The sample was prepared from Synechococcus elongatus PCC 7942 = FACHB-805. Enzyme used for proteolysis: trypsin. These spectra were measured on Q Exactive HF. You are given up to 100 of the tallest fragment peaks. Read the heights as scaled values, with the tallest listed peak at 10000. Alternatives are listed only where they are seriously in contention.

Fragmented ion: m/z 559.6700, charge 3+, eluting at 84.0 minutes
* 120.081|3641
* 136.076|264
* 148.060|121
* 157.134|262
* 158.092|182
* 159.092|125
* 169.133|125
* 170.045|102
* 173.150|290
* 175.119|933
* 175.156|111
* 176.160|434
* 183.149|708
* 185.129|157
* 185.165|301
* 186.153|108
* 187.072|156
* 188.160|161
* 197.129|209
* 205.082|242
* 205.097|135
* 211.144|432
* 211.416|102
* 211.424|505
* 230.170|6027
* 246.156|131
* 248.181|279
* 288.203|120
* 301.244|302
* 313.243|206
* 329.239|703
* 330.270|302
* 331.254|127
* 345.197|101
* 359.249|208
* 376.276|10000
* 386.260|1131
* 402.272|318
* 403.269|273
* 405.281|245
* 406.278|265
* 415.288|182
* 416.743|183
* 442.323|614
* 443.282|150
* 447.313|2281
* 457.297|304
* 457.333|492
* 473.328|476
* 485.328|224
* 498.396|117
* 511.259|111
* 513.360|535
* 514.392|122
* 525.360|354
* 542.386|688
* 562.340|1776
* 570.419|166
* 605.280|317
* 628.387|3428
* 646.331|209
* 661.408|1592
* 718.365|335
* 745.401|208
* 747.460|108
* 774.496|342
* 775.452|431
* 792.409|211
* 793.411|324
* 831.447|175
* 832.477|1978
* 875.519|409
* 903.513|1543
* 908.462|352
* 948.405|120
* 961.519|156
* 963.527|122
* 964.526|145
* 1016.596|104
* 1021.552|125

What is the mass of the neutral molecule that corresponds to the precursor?
The calculation (m/z − 1.00728) × 3 returns 1675.988 Da.

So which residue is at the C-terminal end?
E, glutamate.

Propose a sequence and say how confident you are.
[+229.1629]-VLADFGAIVK[+229.1629]GE
How sure: firm

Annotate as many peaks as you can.
y1	148.060
y2	205.082
y3	562.340
y4	661.408
y5	774.496
b1	329.239
b2	442.323
b3	513.360
b4	628.387
b5	775.452
b6	832.477
b7	903.513
b8	1016.596
y2-18	187.072
a1	301.244
a5	747.460
a7	875.519
int IVK[+229.1629]	570.419
imm(F)	120.081
cleaved tag	230.170